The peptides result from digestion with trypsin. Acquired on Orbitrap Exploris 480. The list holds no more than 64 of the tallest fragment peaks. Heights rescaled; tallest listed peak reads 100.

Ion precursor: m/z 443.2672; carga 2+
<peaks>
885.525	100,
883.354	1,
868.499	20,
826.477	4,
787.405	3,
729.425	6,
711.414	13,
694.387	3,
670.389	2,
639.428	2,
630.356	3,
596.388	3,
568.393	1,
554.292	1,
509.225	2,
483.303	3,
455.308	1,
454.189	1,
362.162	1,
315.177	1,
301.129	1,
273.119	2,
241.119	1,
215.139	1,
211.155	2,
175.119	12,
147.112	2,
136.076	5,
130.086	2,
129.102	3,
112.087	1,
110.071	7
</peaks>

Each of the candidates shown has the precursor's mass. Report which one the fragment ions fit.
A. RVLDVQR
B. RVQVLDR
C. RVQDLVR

Select B (RVQVLDR).

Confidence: firm
Labelled peaks: [(885.525, "p"), (711.414, "b6"), (175.119, "y1"), (729.425, "y6"), (694.387, "b6-NH3"), (483.303, "b4"), (596.388, "b5"), (630.356, "y5"), (273.119, "y2-NH3"), (455.308, "a4"), (112.087, "Imm-R-NH3"), (568.393, "a5")]